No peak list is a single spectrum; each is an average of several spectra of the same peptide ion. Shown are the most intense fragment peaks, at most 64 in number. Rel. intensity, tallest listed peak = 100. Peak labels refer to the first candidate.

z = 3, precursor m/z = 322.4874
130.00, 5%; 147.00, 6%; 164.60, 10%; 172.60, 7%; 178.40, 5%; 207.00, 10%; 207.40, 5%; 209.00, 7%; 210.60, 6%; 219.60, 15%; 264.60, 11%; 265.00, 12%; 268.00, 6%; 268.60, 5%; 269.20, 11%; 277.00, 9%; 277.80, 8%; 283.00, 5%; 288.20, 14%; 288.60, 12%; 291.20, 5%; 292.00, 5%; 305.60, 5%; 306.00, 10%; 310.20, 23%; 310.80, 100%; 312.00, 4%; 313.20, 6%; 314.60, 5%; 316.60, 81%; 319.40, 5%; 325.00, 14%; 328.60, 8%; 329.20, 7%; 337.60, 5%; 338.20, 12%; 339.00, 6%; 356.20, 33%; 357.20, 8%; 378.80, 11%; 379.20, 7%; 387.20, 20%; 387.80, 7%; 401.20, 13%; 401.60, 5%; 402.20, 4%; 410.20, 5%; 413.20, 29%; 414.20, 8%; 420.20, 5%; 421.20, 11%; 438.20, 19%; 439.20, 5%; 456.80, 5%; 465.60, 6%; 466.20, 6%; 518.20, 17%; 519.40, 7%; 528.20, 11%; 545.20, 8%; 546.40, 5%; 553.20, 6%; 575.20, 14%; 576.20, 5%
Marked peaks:
219.60 → y3++
264.60 → b5++
306.00 → y5++
310.20 → y2
316.60 → precursor-H2O+++
328.60 → b6++
338.20 → b3-H2O
356.20 → b3
357.20 → b3 isotope
379.20 → y6++
401.20 → b7-H2O++
410.20 → b7++
413.20 → b4
414.20 → b4 isotope
420.20 → y3-H2O
421.20 → y3-NH3
438.20 → y3
439.20 → y3 isotope
528.20 → b5
553.20 → y4
Interpretation: HAFGDQYK (confidence 99%)
Share of listed intensity explained: 43% | Order taken from the database: H1-A2

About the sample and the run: The biological material was derived from Danio rerio. Dissociation method: CID. Fragment tolerance: 0.5 m/z.